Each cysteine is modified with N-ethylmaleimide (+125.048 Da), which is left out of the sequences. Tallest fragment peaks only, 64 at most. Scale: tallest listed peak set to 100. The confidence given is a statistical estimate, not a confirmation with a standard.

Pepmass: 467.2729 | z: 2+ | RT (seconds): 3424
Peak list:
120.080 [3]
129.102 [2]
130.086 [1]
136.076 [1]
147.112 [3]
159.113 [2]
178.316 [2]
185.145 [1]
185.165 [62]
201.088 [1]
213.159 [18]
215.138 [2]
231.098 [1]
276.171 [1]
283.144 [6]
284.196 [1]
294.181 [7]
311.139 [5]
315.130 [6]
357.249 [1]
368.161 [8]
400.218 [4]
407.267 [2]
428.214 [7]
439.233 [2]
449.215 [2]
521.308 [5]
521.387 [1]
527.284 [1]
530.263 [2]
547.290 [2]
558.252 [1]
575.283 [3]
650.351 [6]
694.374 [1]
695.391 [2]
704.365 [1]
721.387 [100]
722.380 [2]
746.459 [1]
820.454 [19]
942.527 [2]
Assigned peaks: 147.112 y_1, 294.181 y_2, 407.267 y_3, 521.308 y_4, 650.351 y_5, 721.387 y_6, 820.454 y_7, 213.159 b_2, 284.196 b_3, 527.284 b_5, 129.102 y_1-H2O, 130.086 y_1-NH3, 276.171 y_2-H2O, 704.365 y_6-NH3, 185.165 a_2, 201.088 int. AE, 315.130 int. AEN, 428.214 int. AENL, 120.080 imm(F)
Best hit: LVAENLFK
Probability: 99%
Modifications: none
Calculated monoisotopic mass: 932.5331 Da
Matched intensity: 82%
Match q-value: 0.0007
Order not shown by the fragments: none

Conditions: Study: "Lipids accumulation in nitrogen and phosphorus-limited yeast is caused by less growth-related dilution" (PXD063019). Organisms in this study: Yarrowia lipolytica and Rhodotorula toruloides. Sample conditions: strain: IFO0880; material: cells; method: label-free data-dependent acquisition, Orbitrap Fusion Lumos. Proteins were subjected to digestion with trypsin. Peptides were fragmented with HCD.